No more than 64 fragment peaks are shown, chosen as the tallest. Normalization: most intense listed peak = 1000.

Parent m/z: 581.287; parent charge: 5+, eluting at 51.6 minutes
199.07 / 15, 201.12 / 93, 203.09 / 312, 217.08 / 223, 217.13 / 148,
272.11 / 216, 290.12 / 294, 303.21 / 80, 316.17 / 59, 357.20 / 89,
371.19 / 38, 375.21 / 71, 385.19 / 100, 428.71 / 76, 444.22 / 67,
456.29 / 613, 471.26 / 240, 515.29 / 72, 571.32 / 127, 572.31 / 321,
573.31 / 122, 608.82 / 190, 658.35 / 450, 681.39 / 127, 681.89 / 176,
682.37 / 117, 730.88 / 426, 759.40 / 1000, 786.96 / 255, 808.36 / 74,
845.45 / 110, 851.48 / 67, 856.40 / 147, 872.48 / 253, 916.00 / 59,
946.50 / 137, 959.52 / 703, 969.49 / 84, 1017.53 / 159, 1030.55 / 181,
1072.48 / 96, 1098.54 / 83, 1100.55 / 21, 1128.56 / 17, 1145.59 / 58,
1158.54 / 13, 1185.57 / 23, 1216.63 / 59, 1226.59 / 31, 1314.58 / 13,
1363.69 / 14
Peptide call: SEPVKEEGSELEQPFAQATSSVGPDRK
Posterior probability: 99%
Competing matches: none
Theoretical neutral mass: 2901.3992 Da
Share of listed intensity explained: 28%
Bond coverage: 14 of 26
Neutral mass: 2901.399 Da
Assignments:
199.07 / 15 <b2-H2O>, 201.12 / 93 <?>, 203.09 / 312 <?>, 217.08 / 223 <b2>, 217.13 / 148 <?>,
272.11 / 216 <?>, 290.12 / 294 <?>, 303.21 / 80 <y2>, 316.17 / 59 <PFA internal>, 357.20 / 89 <?>,
371.19 / 38 <y7-NH3 2+>, 375.21 / 71 <?>, 385.19 / 100 <?>, 428.71 / 76 <b8 2+>, 444.22 / 67 <QPFA internal>,
456.29 / 613 <?>, 471.26 / 240 <?>, 515.29 / 72 <y4>, 571.32 / 127 <?>, 572.31 / 321 <y5>,
573.31 / 122 <?>, 608.82 / 190 <y12 2+>, 658.35 / 450 <?>, 681.39 / 127 <?>, 681.89 / 176 <?>,
682.37 / 117 <?>, 730.88 / 426 <y14 2+>, 759.40 / 1000 <?>, 786.96 / 255 <?>, 808.36 / 74 <?>,
845.45 / 110 <y8>, 851.48 / 67 <?>, 856.40 / 147 <b8>, 872.48 / 253 <?>, 916.00 / 59 <?>,
946.50 / 137 <y9>, 959.52 / 703 <?>, 969.49 / 84 <?>, 1017.53 / 159 <y10>, 1030.55 / 181 <?>,
1072.48 / 96 <b10>, 1098.54 / 83 <?>, 1100.55 / 21 <?>, 1128.56 / 17 <y11-NH3>, 1145.59 / 58 <y11>,
1158.54 / 13 <?>, 1185.57 / 23 <b11>, 1216.63 / 59 <y12>, 1226.59 / 31 <?>, 1314.58 / 13 <?>,
1363.69 / 14 <y13>

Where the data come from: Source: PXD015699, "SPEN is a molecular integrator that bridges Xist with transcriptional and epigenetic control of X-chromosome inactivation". Sample origin: Mus musculus. The study asks how the Xist-binding protein SPEN mediates gene silencing during X-chromosome loss of activity in mouse embryos and embryonic stem cells. Proteomics after GFP-trap pull-down from nuclear extracts was used to identify protein partners of SPEN's SPOC domain. Sample details: material: nuclear extract; extract: GFP-trap immunoprecipitate. Digestion: trypsin. The instrument was Q Exactive HF-X, and the fragmentation method was HCD.